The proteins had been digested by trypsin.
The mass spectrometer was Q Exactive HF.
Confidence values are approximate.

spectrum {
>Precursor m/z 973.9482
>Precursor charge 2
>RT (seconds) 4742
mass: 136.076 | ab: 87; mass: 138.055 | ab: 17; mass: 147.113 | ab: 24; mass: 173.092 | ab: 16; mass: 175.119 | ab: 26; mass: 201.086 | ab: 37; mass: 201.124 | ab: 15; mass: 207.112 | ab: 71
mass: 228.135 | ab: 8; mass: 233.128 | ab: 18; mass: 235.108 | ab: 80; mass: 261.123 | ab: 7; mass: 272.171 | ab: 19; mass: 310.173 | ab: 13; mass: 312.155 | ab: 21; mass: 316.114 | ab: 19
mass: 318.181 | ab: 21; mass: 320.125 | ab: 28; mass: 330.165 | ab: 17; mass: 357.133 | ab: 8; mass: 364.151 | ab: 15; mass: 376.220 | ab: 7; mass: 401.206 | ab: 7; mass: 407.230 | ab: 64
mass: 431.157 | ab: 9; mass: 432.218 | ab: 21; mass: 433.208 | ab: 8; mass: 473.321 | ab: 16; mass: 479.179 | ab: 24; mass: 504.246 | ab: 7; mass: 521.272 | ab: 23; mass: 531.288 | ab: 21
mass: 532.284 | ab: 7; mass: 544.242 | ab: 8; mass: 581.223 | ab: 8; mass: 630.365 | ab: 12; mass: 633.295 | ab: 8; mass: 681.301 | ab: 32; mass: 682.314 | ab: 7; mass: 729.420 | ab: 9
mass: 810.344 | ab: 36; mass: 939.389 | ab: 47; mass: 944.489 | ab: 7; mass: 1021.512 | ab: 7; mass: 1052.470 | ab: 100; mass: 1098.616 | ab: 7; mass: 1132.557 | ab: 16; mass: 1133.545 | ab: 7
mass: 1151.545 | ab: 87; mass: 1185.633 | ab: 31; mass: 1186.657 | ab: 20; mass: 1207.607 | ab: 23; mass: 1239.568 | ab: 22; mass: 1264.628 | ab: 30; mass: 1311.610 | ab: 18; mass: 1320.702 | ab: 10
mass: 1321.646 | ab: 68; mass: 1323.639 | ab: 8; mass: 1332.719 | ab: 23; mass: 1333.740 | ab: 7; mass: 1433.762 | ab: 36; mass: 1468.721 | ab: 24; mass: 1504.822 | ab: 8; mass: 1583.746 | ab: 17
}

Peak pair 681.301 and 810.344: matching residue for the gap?
Measured gap 129.043 versus residue mass 129.043: a match to glutamate (E).

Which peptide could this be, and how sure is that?
1. YAEDFGLVLEEC(cam)NPYK: firm, 99%

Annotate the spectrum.
136.076 [Imm-Y], 147.113 [y1+], 173.092 [internal-AE-CO], 201.086 [internal-AE], 207.112 [a2+], 233.128 [internal-PY-CO], 235.108 [b2+], 261.123 [internal-PY], 310.173 [y2+], 316.114 [internal-AED], 318.181 [internal-FGL], 320.125 [internal-DFG], 364.151 [b3+], 407.230 [y3+], 433.208 [internal-DFGL], 479.179 [b4+], 504.246 [y4-NH3+], 521.272 [y4+], 681.301 [y5+], 810.344 [y6+], 939.389 [y7+], 1052.470 [y8+], 1133.545 [y9-H2O+], 1151.545 [y9+], 1264.628 [y10+], 1321.646 [y11+], 1468.721 [y12+], 1583.746 [y13+]

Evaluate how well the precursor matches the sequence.
Calculated m/z: 973.9457; error: +2.6 ppm.

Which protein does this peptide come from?
Dipeptidyl peptidase 1 (DPMN_120443, A0A9D4JS42), residues 312 to 327.

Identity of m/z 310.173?
The peak at m/z 310.173 is the ion y2+, which here means the last 2 residues (YK), charge 1+.